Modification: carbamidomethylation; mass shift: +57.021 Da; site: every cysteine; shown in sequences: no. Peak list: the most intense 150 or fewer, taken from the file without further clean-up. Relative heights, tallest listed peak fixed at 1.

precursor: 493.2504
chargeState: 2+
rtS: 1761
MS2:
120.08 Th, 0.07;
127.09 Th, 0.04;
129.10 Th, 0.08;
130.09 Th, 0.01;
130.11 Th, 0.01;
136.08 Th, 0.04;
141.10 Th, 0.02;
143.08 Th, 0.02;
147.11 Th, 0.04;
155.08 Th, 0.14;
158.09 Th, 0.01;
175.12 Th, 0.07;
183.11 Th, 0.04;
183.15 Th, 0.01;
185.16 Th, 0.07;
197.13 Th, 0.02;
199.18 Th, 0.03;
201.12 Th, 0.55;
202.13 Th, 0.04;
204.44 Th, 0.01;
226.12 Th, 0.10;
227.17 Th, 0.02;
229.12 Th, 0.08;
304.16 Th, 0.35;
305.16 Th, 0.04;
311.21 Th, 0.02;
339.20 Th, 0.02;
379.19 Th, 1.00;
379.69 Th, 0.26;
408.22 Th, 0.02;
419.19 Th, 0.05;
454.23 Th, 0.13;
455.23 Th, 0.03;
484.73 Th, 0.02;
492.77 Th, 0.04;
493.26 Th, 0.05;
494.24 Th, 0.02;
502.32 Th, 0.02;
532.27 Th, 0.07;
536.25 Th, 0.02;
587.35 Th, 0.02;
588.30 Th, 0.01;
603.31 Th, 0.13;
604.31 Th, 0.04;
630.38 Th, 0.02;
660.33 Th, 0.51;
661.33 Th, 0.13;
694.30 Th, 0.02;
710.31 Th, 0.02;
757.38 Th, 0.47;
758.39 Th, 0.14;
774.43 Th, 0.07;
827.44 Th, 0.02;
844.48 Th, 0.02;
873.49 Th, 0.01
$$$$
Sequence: DLPGALDER, probability 99%
Modifications: none; Calculated mass: 984.4876 Da; Explained intensity: 83%; Bonds covered: 7 of 8; Protein: ADP-ribosylation factor-like protein 8B (arl-8, G5EDC6); Residues: 133-141; Organism: Caenorhabditis elegans; Observed mass: 984.486 Da; Residues whose order the peaks leave open: D1-L2
Fragment assignments: 127.09 int. PG-CO | 155.08 int. PG | 158.09 y1-NH3 | 175.12 y1 | 201.12 a2 | 202.13 a2 M+1 | 226.12 int. PGA | 229.12 b2 | 304.16 y2 | 305.16 y2 M+1 | 339.20 int. LPGA | 379.19 y7^2 | 379.69 y7^2 M+1 | 419.19 y3 | 454.23 b5 | 455.23 b5 M+1 | 484.73 prec-NH3^2 | 532.27 y4 | 603.31 y5 | 604.31 y5 M+1 | 660.33 y6 | 661.33 y6 M+1 | 757.38 y7 | 758.39 y7 M+1

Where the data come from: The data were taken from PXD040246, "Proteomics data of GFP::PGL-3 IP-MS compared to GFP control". Biological source: Caenorhabditis elegans. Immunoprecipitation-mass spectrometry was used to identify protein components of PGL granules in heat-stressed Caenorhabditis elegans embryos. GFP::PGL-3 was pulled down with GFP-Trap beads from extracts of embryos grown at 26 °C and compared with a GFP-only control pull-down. Sample conditions: material: embryos; treatment: heat stress (26 °C); extract: GFP-Trap immunoprecipitation. The proteins underwent trypsin digestion. Mass spectrometer: Orbitrap Exploris 480. Fragmentation method: HCD.